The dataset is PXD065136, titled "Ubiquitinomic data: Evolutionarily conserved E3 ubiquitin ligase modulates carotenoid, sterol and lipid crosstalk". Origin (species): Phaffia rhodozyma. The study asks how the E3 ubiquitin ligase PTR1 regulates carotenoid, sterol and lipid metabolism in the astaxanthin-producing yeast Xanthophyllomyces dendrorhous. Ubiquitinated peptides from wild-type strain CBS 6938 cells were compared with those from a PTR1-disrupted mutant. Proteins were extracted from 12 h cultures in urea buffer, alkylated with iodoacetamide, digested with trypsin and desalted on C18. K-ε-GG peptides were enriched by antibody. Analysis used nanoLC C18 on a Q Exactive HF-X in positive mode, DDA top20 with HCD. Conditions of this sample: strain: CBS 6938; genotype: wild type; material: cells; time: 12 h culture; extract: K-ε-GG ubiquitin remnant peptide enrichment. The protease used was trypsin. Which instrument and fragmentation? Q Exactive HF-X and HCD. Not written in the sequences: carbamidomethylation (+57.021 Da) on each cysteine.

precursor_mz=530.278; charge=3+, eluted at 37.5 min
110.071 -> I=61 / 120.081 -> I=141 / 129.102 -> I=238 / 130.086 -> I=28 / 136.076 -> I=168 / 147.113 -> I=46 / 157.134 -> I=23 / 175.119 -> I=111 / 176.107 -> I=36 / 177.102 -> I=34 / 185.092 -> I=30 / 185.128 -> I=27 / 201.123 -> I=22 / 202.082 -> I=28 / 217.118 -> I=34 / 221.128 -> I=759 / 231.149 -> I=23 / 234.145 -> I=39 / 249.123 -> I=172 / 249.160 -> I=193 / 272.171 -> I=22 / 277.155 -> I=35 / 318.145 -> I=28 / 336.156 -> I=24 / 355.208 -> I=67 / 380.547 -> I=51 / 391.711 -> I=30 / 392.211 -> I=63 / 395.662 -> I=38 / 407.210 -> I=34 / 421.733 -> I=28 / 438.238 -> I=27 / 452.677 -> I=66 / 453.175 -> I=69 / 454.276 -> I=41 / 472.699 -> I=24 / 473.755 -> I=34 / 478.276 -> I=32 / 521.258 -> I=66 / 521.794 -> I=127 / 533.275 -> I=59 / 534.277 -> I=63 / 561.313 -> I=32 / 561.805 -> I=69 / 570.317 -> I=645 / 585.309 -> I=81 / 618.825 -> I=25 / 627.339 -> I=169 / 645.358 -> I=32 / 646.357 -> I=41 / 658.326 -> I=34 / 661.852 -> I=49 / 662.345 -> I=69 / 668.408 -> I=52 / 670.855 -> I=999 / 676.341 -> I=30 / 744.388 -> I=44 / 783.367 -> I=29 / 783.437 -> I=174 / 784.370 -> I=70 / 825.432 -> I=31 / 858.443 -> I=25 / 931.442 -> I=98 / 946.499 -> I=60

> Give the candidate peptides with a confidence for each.
TFSNPSLTRPAGANR
Estimated confidence: 99%

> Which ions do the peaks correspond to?
immonium F 120.081 | y1 175.119 | int PS 185.092 | int SL 201.123 | int SN 202.082 | a2 221.128 | b2 249.123 | b3-H2O 318.145 | b3 336.156 | int TRP 355.208 | y8^2+ 421.733 | y9^2+ 478.276 | y10^2+ 521.794 | y11-H2O^2+ 561.313 | y11-NH3^2+ 561.805 | y11^2+ 570.317 | y6 585.309 | y12-NH3^2+ 618.825 | y12^2+ 627.339 | y13-H2O^2+ 661.852 | y13-NH3^2+ 662.345 | y13^2+ 670.855 | y14^2+ 744.388 | y8-NH3 825.432